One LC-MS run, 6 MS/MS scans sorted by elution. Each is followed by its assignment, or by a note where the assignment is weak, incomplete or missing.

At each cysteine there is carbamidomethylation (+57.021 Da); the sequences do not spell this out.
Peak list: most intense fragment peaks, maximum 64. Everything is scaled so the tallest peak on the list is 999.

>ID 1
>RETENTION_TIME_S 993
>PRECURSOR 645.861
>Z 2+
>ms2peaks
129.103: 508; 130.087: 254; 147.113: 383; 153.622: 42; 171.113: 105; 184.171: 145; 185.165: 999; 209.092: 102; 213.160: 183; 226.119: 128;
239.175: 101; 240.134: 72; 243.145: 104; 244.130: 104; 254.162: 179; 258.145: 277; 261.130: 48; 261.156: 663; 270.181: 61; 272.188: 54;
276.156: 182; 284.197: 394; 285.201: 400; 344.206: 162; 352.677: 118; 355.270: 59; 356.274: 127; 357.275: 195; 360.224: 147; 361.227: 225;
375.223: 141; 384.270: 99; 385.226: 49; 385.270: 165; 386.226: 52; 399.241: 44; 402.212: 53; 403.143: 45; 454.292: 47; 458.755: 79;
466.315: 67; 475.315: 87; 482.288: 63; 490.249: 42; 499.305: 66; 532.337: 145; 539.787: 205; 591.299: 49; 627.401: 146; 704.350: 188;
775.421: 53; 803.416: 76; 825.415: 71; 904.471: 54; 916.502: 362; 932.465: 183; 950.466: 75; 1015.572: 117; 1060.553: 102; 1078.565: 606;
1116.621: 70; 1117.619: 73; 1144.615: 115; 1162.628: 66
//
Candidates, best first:
- VIPRPHTDVEK | 0.99
Ions assigned: 129.10 y1-18 | 130.09 y1-17 | 147.11 y1 | 185.17 a2 | 213.16 b2 | 254.16 int. PR | 258.15 y2-18 | 276.16 y2 | 375.22 y3 | 458.76 b8^2+ | 466.32 b4 | 490.25 y4 | 539.79 y9^2+ | 591.30 y5 | 704.35 int. PRPHTD | 825.42 y7 | 916.50 b8 | 1015.57 b9 | 1060.55 y9-18 | 1078.57 y9 | 1116.62 a10 | 1117.62 a10 isotope | 1144.62 b10

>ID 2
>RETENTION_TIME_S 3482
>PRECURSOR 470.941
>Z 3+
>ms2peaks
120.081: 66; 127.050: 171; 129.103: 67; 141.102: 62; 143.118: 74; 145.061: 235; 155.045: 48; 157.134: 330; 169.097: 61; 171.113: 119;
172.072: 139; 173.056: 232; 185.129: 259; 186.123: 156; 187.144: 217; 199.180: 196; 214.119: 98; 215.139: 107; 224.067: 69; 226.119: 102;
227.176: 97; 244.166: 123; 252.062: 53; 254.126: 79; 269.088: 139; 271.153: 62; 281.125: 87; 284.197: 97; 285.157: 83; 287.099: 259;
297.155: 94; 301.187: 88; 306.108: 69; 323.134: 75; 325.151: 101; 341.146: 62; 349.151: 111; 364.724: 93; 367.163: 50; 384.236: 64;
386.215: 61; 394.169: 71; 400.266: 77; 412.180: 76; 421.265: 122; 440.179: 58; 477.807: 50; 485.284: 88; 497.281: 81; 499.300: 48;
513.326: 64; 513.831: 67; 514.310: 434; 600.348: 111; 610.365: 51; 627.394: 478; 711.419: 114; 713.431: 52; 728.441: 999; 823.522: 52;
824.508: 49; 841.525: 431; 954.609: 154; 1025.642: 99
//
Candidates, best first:
- DGNVALITLNRPK | 0.75
Ions assigned: 129.10 y1-18 | 143.12 int. VA-28 | 145.06 a2 | 155.05 b2-18 | 157.13 int. AL-28 | 171.11 int. VA | 172.07 int. GN | 173.06 b2 | 185.13 int. AL | 186.12 int. NV-28 | 187.14 int. IT-28 | 199.18 int. LI-28 | 214.12 int. NV | 215.14 int. IT | 227.18 int. LI | 244.17 y2 | 269.09 b3-18 | 271.15 int. NR | 284.20 int. VAL | 285.16 int. NVA | 287.10 b3 | 364.72 y6^2+ | 384.24 int. LNR | 400.27 y3 | 421.27 y7^2+ | 440.18 b5-17 | 477.81 y8^2+ | 485.28 int. TLNR | 497.28 y4-17 | 513.33 y9^2+ | 513.83 y9^2+ isotope | 514.31 y4 | 610.37 y5-17 | 627.39 y5 | 711.42 y6-17 | 728.44 y6 | 823.52 y7-18 | 841.53 y7 | 954.61 y8 | 1025.64 y9

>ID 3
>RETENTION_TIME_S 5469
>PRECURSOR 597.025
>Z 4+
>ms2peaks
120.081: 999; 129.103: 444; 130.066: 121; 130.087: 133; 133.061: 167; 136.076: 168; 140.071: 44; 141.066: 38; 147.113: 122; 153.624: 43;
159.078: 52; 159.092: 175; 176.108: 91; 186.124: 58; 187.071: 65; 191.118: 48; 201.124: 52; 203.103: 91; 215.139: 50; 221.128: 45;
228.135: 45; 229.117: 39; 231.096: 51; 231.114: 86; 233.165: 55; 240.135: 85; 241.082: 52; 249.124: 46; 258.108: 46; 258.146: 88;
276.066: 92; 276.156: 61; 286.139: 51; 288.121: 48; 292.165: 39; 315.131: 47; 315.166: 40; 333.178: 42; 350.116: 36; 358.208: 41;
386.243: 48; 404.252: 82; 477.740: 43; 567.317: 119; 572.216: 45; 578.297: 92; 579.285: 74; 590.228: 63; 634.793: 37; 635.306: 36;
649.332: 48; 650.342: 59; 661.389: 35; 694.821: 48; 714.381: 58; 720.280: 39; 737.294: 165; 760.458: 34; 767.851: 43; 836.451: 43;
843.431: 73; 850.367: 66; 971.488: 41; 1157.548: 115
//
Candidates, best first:
- DCGKEFIFTEGEQEFYKEK picked at isotope +1 | 0.99
Ions assigned: 120.08 Imm-F | 129.10 y1-18 | 130.07 y2-17^2+ | 130.09 y1-17 | 136.08 Imm-Y | 147.11 y1 | 159.08 int. EG-28 | 186.12 int. GK | 187.07 int. EG | 221.13 int. FT-28 | 231.10 b4^2+ | 231.11 int. FT-18 | 249.12 int. FT | 258.11 int. EQ | 258.15 y2-18 | 276.07 b2 | 276.16 y2 | 288.12 int. TEG | 292.17 int. YK | 315.13 int. GEQ | 315.17 int. GKE | 386.24 y3-18 | 404.25 y3 | 477.74 y7-17^2+ | 567.32 y4 | 572.22 b5-18 | 579.29 y9^2+ | 590.23 b5 | 634.79 y10-18^2+ | 714.38 y5 | 737.29 b6 | 767.85 y12^2+ | 843.43 y6 | 850.37 b7 | 971.49 y7 | 1157.55 y9

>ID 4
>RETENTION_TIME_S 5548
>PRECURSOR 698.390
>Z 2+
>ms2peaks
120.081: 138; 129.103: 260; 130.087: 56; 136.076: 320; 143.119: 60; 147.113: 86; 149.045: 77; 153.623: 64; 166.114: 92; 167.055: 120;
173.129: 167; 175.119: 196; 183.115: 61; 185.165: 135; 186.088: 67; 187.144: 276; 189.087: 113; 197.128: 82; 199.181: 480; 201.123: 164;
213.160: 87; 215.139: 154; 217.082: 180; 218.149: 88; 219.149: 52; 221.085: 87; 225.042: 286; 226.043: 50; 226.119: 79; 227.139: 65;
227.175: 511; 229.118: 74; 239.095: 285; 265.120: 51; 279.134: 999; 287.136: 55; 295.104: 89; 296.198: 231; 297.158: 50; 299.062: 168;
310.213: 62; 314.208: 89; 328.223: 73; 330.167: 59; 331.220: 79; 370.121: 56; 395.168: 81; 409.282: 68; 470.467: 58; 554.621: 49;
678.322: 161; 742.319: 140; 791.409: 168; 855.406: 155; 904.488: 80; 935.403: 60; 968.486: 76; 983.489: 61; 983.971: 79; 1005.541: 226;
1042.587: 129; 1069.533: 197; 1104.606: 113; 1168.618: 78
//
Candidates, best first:
- ILVTLLYEM(+15.99)QR picked at isotope +1 | 0.99
Ions assigned: 136.08 Imm-Y | 175.12 y1 | 199.18 a2 | 227.18 b2 | 296.20 int. LVT-18 | 310.21 int. TLL-18 | 314.21 int. LVT | 328.22 int. TLL | 409.28 b4-18 | 678.32 y5-64 | 742.32 y5 | 791.41 y6-64 | 855.41 y6 | 904.49 y7-64 | 968.49 y7 | 1005.54 y8-64 | 1069.53 y8 | 1104.61 y9-64 | 1168.62 y9

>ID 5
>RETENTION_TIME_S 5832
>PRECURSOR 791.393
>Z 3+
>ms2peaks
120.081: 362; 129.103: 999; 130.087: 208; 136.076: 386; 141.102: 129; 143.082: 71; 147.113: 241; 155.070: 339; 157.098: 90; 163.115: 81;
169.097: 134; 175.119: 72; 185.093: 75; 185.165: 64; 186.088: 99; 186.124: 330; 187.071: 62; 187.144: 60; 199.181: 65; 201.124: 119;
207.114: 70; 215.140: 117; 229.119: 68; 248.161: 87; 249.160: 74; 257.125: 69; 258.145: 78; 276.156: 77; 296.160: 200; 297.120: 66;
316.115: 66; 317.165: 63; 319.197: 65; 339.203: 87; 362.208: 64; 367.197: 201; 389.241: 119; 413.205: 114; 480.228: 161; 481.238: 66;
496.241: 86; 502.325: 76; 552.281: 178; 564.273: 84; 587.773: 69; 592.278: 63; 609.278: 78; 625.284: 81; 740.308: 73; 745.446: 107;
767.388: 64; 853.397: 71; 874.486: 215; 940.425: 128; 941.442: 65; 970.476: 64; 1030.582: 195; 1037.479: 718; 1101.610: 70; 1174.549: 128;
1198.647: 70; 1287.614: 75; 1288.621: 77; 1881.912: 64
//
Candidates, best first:
- MGKYETIFILHPSLDEEGYK picked at isotope +2 | 0.99
Ions assigned: 120.08 Imm-F | 129.10 y1-18 | 130.09 y1-17 | 136.08 Imm-Y | 147.11 y1 | 316.12 int. EEG | 317.17 b3 | 362.21 int. TIF | 367.20 y3 | 413.21 int. PSLD | 480.23 b4 | 496.24 y4 | 587.77 y10^2+ | 609.28 b5 | 625.28 y5 | 740.31 y6 | 853.40 y7 | 940.43 y8 | 970.48 b8 | 1037.48 y9 | 1174.55 y10 | 1287.61 y11 | 1288.62 y11 isotope

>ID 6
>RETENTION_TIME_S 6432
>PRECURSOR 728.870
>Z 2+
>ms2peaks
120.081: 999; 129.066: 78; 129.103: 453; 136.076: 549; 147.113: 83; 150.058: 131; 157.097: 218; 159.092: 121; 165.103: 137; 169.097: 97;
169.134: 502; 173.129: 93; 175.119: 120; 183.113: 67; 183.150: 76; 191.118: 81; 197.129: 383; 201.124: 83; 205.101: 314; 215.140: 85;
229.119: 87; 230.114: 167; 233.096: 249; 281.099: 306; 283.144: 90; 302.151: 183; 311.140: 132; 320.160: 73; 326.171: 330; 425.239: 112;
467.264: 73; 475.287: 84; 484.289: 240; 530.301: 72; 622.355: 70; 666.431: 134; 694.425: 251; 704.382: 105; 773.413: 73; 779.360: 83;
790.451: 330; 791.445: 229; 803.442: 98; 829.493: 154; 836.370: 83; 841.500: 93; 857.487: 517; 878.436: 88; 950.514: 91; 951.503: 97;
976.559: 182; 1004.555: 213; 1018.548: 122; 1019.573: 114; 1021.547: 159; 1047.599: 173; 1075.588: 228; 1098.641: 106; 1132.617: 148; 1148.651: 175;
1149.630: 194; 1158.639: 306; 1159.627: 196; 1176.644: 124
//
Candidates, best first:
- IVRDPIYFATMM | 0.99
Ions assigned: 120.08 Imm-F | 136.08 Imm-Y | 150.06 y1 | 281.10 y2 | 302.15 int. FAT-18 | 320.16 int. FAT | 326.17 int. DPI | 467.26 b4-17 | 484.29 b4 | 666.43 a6 | 694.43 b6 | 829.49 a7 | 857.49 b7 | 976.56 a8 | 1004.56 b8 | 1047.60 a9 | 1075.59 b9 | 1148.65 a10 | 1158.64 b10-18 | 1176.64 b10

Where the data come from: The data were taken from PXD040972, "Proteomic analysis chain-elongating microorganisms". Cell pellets lysed by bead beating in TEAB/NaDOC/B-PER, TCA precipitation, reduction, alkylation, trypsin digestion, HLB SPE; nanoLC C18 (EASY-nLC 1200) with Q Exactive Plus Orbitrap, DDA top 10, label-free quantification. Sample details: organism: Clostridium kluyveri-dominated enrichment culture; material: cell pellet; medium: mineral medium. Protein cleavage by trypsin. Fragmentation by HCD.